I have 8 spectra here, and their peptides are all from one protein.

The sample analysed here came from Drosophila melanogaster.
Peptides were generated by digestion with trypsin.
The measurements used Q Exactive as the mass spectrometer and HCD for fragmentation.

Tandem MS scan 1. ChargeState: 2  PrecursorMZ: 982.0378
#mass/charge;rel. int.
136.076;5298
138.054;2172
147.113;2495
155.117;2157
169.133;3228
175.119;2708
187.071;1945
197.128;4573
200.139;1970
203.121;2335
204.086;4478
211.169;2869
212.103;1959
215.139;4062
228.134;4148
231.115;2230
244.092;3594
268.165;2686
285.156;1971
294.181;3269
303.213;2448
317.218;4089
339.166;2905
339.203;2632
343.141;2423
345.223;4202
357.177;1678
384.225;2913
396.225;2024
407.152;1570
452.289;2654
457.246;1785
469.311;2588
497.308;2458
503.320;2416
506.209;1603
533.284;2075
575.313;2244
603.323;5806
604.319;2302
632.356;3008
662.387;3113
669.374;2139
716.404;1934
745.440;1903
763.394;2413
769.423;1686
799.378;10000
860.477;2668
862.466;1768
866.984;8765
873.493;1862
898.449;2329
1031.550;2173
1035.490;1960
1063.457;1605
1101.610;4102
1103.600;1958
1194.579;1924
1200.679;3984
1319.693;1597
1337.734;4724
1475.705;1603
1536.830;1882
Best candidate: VMPVAQHVQIDLESVGLK (high, 99%)
Peak labels: 147.113 -> y1, 203.121 -> a2, 231.115 -> b2, 268.165 -> internal-PVA, 317.218 -> y3, 396.225 -> internal-PVAQ, 503.320 -> y5, 533.284 -> internal-PVAQH, 632.356 -> y6, 669.374 -> y12 2+, 745.440 -> y7, 763.394 -> b7, 860.477 -> y8, 862.466 -> b8, 866.984 -> y16 2+, 1101.610 -> y10, 1103.600 -> b10, 1200.679 -> y11, 1337.734 -> y12, 1536.830 -> y14
Probable co-eluting peptide: EINEYEFHVPNMYFK (2+, m/z 980.45): 294.181 -> y2, 357.177 -> b3, 457.246 -> y3, 799.378 -> y6, 898.449 -> y7

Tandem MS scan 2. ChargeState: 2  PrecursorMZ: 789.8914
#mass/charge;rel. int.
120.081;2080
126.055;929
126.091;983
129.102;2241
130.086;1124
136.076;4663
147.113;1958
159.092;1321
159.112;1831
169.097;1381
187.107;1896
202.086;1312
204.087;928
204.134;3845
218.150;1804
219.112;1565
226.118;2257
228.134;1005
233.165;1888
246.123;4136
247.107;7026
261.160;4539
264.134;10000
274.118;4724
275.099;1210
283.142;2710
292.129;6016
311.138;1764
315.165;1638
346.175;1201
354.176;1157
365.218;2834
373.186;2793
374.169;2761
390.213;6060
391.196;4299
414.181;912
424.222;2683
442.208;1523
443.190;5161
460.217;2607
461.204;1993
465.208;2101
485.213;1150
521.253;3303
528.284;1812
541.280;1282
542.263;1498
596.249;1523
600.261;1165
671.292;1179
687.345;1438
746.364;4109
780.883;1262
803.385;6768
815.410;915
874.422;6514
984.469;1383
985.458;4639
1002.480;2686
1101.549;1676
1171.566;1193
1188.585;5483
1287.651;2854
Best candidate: QYVSVQAGPQMWGK (high, 99%)
Peak labels: 129.102 -> y1-H2O, 130.086 -> y1-NH3, 136.076 -> immonium Y, 147.113 -> y1, 159.092 -> immonium W, 187.107 -> y2-NH3, 204.134 -> y2, 226.118 -> internal-PQ, 228.134 -> internal-VQ, 264.134 -> a2, 274.118 -> b2-H2O, 275.099 -> b2-NH3, 283.142 -> internal-GPQ, 292.129 -> b2, 315.165 -> internal-SVQ, 354.176 -> internal-QAGP, 373.186 -> b3-H2O, 374.169 -> b3-NH3, 390.213 -> y3, 391.196 -> b3, 414.181 -> internal-GPQM, 460.217 -> b4-H2O, 461.204 -> b4-NH3, 521.253 -> y4, 600.261 -> internal-PQMWG, 687.345 -> b6-H2O, 746.364 -> y6, 780.883 -> parent-H2O 2+, 803.385 -> y7, 815.410 -> b8-H2O, 874.422 -> y8, 985.458 -> y9-NH3, 1002.480 -> y9, 1101.549 -> y10, 1188.585 -> y11, 1287.651 -> y12

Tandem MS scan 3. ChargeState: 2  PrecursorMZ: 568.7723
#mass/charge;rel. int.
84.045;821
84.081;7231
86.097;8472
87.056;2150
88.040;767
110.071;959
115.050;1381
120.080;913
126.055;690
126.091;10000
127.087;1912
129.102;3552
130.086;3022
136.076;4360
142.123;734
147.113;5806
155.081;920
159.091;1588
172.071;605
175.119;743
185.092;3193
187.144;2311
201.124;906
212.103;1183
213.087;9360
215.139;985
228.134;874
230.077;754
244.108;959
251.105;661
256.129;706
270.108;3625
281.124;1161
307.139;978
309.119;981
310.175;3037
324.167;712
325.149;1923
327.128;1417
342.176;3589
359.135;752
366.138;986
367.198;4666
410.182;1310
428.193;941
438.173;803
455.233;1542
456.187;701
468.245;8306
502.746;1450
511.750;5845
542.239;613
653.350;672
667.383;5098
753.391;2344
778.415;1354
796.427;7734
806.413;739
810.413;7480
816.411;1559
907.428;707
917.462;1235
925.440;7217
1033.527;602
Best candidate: GGPDGWVTGYK (high, 99%)
Peak labels: 84.081 -> immonium K-NH3, 87.056 -> a2, 88.040 -> immonium D, 115.050 -> b2, 129.102 -> y1-H2O, 130.086 -> y1-NH3, 136.076 -> immonium Y, 147.113 -> y1, 159.091 -> immonium W, 212.103 -> b3, 270.108 -> internal-GPD, 309.119 -> b4-H2O, 310.175 -> y2, 327.128 -> b4, 359.135 -> internal-DGW, 366.138 -> b5-H2O, 367.198 -> y3, 456.187 -> internal-PDGW, 468.245 -> y4, 502.746 -> y9-H2O 2+, 511.750 -> y9 2+, 753.391 -> y6, 810.413 -> y7, 907.428 -> y8-H2O, 925.440 -> y8

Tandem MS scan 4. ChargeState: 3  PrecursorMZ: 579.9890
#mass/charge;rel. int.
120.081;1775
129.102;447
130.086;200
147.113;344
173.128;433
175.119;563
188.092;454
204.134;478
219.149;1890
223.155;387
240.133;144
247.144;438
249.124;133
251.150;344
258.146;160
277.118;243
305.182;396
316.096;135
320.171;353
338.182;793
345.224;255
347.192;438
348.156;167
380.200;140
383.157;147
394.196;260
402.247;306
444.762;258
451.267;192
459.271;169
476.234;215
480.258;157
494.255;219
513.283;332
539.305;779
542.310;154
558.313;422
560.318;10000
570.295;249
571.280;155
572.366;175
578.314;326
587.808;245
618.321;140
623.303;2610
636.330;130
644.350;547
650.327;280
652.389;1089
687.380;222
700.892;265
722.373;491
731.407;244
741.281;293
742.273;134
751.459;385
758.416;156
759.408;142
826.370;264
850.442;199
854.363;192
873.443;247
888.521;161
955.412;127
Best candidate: SLHILNGDHVIHVQR (high, 99%)
Peak labels: 173.128 -> a2, 175.119 -> y1, 320.171 -> b3-H2O, 338.182 -> b3, 402.247 -> y3, 444.762 -> y7 2+, 451.267 -> b4, 494.255 -> b9 2+, 513.283 -> y13 3+, 539.305 -> y4, 587.808 -> y10 2+, 644.350 -> y11 2+, 652.389 -> y5, 700.892 -> y12 2+, 751.459 -> y6, 850.442 -> b8, 888.521 -> y7
Probable co-eluting peptide: QGVDADINGLR (2+, m/z 579.30): 345.224 -> y3, 459.271 -> y4, 687.380 -> y6, 758.416 -> y7, 873.443 -> y8

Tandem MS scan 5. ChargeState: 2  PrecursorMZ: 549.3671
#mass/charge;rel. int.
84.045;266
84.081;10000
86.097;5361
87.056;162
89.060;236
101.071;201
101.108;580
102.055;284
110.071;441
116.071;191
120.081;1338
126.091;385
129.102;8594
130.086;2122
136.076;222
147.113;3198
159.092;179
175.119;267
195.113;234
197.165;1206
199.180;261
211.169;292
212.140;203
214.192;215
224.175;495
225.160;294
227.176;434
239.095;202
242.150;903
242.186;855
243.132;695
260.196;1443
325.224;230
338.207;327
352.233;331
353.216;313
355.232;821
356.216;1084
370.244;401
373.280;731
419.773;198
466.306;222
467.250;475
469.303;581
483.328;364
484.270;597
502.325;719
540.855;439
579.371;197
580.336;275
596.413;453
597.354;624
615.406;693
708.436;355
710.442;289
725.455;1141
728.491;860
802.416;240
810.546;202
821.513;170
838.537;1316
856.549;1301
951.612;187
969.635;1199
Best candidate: KLQLLELLK (high, 99%)
Peak labels: 84.045 -> immonium E-H2O, 84.081 -> immonium K-NH3, 86.097 -> immonium L/I, 101.071 -> immonium Q, 101.108 -> a1, 102.055 -> immonium E, 129.102 -> y1-H2O, 130.086 -> y1-NH3, 147.113 -> y1, 199.180 -> internal-LL-CO, 214.192 -> a2, 224.175 -> b2-H2O, 225.160 -> b2-NH3, 227.176 -> internal-LL, 242.150 -> internal-LQ, 242.186 -> b2, 243.132 -> internal-LE, 260.196 -> y2, 338.207 -> internal-LLE-H2O, 352.233 -> b3-H2O, 353.216 -> b3-NH3, 355.232 -> internal-LQL, 356.216 -> internal-LLE, 370.244 -> b3, 373.280 -> y3, 419.773 -> b7 2+, 466.306 -> b4-NH3, 469.303 -> internal-LLEL, 483.328 -> b4, 502.325 -> y4, 540.855 -> parent-NH3 2+, 596.413 -> b5, 615.406 -> y5, 725.455 -> b6, 728.491 -> y6, 810.546 -> a7, 821.513 -> b7-NH3, 838.537 -> b7, 856.549 -> y7, 969.635 -> y8

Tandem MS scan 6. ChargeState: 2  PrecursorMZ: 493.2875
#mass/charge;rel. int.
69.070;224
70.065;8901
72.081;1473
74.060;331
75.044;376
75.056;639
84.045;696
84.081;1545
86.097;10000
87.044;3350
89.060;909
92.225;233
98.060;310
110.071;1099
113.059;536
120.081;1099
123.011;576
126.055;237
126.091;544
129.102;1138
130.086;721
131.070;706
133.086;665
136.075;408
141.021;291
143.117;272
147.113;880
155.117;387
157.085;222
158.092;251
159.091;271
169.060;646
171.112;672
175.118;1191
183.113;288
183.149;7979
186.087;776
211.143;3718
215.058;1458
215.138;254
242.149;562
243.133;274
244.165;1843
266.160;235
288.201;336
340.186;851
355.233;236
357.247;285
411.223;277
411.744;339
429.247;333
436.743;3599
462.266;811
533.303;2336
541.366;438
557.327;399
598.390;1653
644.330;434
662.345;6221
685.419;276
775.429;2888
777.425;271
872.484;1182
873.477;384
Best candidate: IPIEASSLR (high, 99%)
Peak labels: 70.065 -> immonium P, 84.045 -> immonium E-H2O, 86.097 -> immonium L/I, 158.092 -> y1-NH3, 175.118 -> y1, 183.149 -> a2, 211.143 -> b2, 215.138 -> internal-IE-CO, 243.133 -> internal-IE, 288.201 -> y2, 340.186 -> internal-PIE, 411.223 -> internal-PIEA, 436.743 -> y8 2+, 462.266 -> y4, 533.303 -> y5, 644.330 -> y6-H2O, 662.345 -> y6, 775.429 -> y7, 872.484 -> y8

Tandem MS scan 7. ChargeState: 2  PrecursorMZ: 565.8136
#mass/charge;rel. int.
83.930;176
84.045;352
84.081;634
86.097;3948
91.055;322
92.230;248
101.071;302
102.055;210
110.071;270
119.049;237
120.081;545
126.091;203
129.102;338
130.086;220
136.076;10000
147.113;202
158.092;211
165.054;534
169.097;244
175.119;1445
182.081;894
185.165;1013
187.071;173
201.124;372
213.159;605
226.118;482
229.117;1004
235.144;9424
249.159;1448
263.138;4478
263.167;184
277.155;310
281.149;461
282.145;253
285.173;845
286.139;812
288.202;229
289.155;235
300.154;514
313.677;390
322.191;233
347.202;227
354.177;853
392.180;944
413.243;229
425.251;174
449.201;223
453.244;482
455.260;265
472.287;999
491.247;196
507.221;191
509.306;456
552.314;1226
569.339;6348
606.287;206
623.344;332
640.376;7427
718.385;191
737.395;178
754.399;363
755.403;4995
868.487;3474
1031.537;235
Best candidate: VYIDAPPSLR (high, 99%)
Peak labels: 86.097 -> immonium L/I, 136.076 -> immonium Y, 158.092 -> y1-NH3, 169.097 -> internal-AP, 175.119 -> y1, 187.071 -> internal-DA, 201.124 -> internal-SL, 229.117 -> internal-ID, 235.144 -> a2, 249.159 -> internal-YI-CO, 263.138 -> b2, 277.155 -> internal-YI, 282.145 -> internal-PPS, 285.173 -> y5 2+, 288.202 -> y2, 300.154 -> internal-IDA, 392.180 -> internal-YID, 455.260 -> y4-NH3, 472.287 -> y4, 491.247 -> b4, 552.314 -> y5-NH3, 569.339 -> y5, 623.344 -> y6-NH3, 640.376 -> y6, 737.395 -> y7-H2O, 755.403 -> y7, 868.487 -> y8

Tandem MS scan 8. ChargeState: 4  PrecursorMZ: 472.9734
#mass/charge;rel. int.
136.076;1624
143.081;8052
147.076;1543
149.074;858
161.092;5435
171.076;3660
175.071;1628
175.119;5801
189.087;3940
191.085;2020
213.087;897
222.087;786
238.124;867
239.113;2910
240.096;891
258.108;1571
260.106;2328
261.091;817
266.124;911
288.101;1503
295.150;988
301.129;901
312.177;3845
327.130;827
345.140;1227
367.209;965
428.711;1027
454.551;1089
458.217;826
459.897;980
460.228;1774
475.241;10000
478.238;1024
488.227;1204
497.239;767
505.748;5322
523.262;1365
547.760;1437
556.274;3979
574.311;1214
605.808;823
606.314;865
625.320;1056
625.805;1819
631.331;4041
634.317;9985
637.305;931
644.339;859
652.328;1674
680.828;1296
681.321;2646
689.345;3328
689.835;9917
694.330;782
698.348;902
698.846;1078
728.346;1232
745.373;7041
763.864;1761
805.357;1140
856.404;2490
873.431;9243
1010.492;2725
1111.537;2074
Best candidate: STSSMQGVTHQNGVYHR (high, 99%)
Peak labels: 136.076 -> immonium Y, 147.076 -> internal-SS-CO, 161.092 -> a2, 171.076 -> b2-H2O, 175.071 -> internal-SS, 175.119 -> y1, 189.087 -> b2, 238.124 -> y3 2+, 239.113 -> internal-TH, 258.108 -> b3-H2O, 260.106 -> internal-MQ, 266.124 -> internal-HQ, 295.150 -> y2-NH3, 301.129 -> internal-YH, 312.177 -> y2, 345.140 -> b4-H2O, 428.711 -> y7-NH3 2+, 458.217 -> y3-NH3, 475.241 -> y3, 497.239 -> y8-NH3 2+, 505.748 -> y8 2+, 547.760 -> y9-NH3 2+, 556.274 -> y9 2+, 574.311 -> y4, 605.808 -> y10 2+, 606.314 -> y10 2+ 13C, 625.805 -> y11-NH3 2+, 631.331 -> y5, 634.317 -> y11 2+, 689.345 -> y12-H2O 2+, 689.835 -> y12-NH3 2+, 698.348 -> y12 2+, 698.846 -> y12 2+ 13C, 728.346 -> y6-NH3, 745.373 -> y6, 763.864 -> y13 2+, 856.404 -> y7-NH3, 873.431 -> y7, 1010.492 -> y8, 1111.537 -> y9

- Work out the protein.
  Hemolectin (Hml, Q9U5D0).